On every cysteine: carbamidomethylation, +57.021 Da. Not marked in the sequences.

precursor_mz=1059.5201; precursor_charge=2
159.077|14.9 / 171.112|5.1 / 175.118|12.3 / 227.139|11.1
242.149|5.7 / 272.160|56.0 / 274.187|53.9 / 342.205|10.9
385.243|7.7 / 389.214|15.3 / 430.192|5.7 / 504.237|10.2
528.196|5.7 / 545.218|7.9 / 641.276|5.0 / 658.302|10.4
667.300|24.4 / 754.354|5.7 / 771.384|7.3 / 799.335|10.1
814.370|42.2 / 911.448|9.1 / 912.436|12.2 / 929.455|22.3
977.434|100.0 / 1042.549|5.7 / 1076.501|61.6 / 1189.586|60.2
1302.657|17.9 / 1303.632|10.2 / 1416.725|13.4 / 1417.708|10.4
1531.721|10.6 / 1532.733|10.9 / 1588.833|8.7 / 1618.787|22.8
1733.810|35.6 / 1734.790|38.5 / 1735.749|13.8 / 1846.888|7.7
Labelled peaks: y1 at 175.12 | y2 at 274.19 | y3 at 389.21 | y4 at 504.24 | y5 at 667.30 | y6 at 814.37 | y7 at 977.43 | y8 at 1076.50 | y9 at 1189.59 | y10 at 1302.66 | y11 at 1416.73 | y12 at 1531.72 | y13 at 1618.79 | y14 at 1733.81 | y15 at 1846.89 | b2 at 159.08 | b3 at 272.16 | b4 at 385.24 | b9 at 929.46 | b10 at 1042.55 | b8-NH3 at 799.34 | b9-H2O at 911.45 | b9-NH3 at 912.44 | int(SDNL) at 430.19 | y12 13C at 1532.73
Plausible peptides:
- SALLDSDNLLVYFYDDVR - secure, 99%
Formula: C96H144N22O32
Intensity explained: 80%
Bonds covered: 16 of 17
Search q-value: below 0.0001
Observed mass: 2117.026 Da

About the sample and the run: Organism: Cricetulus griseus. Experimental condition: strain: CHO-K1 (monoclonal antibody producing); material: cells; medium: SFM-II; treatment: temperature shift to 31 °C. Protease used: trypsin. Spectra were recorded on Orbitrap Eclipse using HCD fragmentation.